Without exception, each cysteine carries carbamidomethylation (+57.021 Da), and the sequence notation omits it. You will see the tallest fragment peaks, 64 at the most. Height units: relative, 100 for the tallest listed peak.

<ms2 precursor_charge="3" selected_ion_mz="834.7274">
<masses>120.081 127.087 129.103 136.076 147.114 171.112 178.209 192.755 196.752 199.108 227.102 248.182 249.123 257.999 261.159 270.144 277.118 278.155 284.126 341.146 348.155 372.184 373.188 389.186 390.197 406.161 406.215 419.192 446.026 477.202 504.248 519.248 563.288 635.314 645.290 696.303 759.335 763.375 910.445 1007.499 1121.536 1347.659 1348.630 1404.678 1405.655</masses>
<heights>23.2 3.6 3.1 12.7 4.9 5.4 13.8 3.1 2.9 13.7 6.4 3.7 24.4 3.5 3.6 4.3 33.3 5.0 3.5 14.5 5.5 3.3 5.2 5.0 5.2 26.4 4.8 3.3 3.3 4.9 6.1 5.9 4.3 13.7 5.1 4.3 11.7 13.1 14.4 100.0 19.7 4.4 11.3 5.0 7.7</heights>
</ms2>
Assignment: FEELFAPTYGPENPFQTQQMK - very strong, 99%
PTMs: none; Chemical formula: C115H164N26O35S; Share of listed intensity explained: 81%; Backbone bonds with an ion: 13 of 20; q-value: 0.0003; Protein: Pre-mRNA-processing factor 17 (LOC113500510, A0A7E5WAB3)
What each peak is: 1007.499 y8, 277.118 b2, 406.161 b3, 249.123 a2, 120.081 immonium F, 1121.536 y9, 341.146 internal PEN, 910.445 y7, 635.314 y5, 199.108 internal PT, 763.375 y6, 136.076 immonium Y, 227.102 internal PE, 504.248 y8++, 519.248 b4, 171.112 internal PT-CO, 373.188 y6-H2O++, 645.290 internal PTYGPE, 389.186 y3-NH3, 278.155 y2, 1404.678 y12, 147.114 y1, 406.215 y3, 1347.659 y11, 270.144 internal APT, 261.159 internal LF, 284.126 internal GPE, 419.192 internal PTYG, 129.103 y1-H2O

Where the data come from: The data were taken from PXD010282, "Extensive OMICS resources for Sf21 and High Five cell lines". The study's record names Spodoptera frugiperda and Trichoplusia ni. The sample: strain: High Five; material: cells; extract: tryptic peptides, high pH reversed-phase prefractionated; method: MaxQuant Andromeda peak list, HCD FTMS. Protease used: trypsin. The software merged each recognised isotope cluster into one peak at charge 1.